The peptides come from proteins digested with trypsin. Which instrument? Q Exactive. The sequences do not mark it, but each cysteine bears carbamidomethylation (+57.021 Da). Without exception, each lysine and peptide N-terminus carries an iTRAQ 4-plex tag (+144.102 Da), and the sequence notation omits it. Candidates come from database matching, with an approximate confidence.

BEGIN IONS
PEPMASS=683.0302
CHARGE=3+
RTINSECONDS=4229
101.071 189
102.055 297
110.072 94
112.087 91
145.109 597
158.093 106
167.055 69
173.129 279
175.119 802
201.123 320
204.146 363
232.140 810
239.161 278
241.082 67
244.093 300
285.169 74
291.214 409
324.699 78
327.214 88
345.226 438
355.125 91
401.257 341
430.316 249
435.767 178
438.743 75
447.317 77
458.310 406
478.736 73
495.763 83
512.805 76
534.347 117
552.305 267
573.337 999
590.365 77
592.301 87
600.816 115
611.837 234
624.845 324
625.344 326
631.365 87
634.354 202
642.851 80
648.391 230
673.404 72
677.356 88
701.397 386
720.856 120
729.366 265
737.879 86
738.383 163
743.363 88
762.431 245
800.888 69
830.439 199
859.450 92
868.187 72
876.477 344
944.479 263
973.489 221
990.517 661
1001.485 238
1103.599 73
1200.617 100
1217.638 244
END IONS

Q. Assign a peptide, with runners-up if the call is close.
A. SLLDQENLNNNNSKR (prob. 0.99)

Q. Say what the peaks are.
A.
ion	m/z
y(1)	175.12
y(2)	447.32
y(3)	534.35
y(4)	648.39
y(4)^2	324.70
y(5)	762.43
y(6)	876.48
y(6)^2	438.74
y(7)	990.52
y(7)^2	495.76
y(8)	1103.60
y(8)^2	552.31
y(9)	1217.64
y(11)^2	737.88
b(1)	232.14
b(2)	345.23
b(3)	458.31
b(4)	573.34
b(5)	701.40
b(6)	830.44
b(7)	944.48
y(1)-17	158.09
y(4)-17	631.37
y(6)-17	859.45
y(7)-17	973.49
y(9)-17	1200.62
y(9)-17^2	600.82
y(11)-17^2	729.37
b(2)-18	327.21
a(1)	204.15
a(3)	430.32
a(5)	673.40
precursor-17^3	677.36
internal-DQ	244.09
Q immonium	101.07
E immonium	102.06
R-17 immonium	112.09
whole tag	145.11